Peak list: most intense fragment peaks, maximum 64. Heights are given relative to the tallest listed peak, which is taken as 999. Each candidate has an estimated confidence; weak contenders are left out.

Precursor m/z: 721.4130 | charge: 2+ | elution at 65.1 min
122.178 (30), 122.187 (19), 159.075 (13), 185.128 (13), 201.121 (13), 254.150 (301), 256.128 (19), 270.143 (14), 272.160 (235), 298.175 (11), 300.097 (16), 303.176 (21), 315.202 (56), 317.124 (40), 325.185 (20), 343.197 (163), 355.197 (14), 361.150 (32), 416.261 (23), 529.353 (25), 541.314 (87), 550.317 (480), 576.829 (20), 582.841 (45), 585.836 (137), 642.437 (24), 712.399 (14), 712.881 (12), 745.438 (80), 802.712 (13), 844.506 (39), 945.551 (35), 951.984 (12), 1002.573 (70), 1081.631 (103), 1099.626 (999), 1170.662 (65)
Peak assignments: y3 = 303.18; y4 = 416.26; y7 = 745.44; y8 = 844.51; y9 = 945.55; y10 = 1002.57; y11 = 1099.63; y11^2 = 550.32; y12 = 1170.66; y12^2 = 585.84; b2 = 159.08; b3 = 272.16; b4 = 343.20; y11-18^2 = 541.31; y12-18^2 = 576.83; b3-18 = 254.15; b4-18 = 325.19; a4 = 315.20; internal-LA = 185.13; internal-SL = 201.12; internal-PGT = 256.13; internal-PGTV = 355.20
Putative peptide: ASLAPGTVCILLAGR
Chance of being right: 0.99
Molecular formula: C63H112N18O18S
Calculated monoisotopic mass: 1440.8123 Da
Explained intensity: 88%
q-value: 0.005
Protein match: Large ribosomal subunit protein eL6 (rpl6, P79071)
Position in protein: 50-64
Protein's organism: Schizosaccharomyces pombe
Residues whose order the peaks leave open: A1-S2, C9-L11, A13-R15

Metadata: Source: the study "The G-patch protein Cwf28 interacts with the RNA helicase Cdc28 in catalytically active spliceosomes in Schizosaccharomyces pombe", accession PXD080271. Source organism: Schizosaccharomyces pombe. Recorded for this sample: strain: h- cwf28-TAP::KanMX4; genotype: Cwf28 C-terminally TAP-tagged; material: tandem affinity purification eluate from cells; treatment: bait: Cwf28-TAP; medium: YE + 5S, 32 °C; extract: tandem affinity purification, tryptic digest. Cleaved with trypsin. Instrument used: LTQ Orbitrap Elite. Fragmentation used: HCD.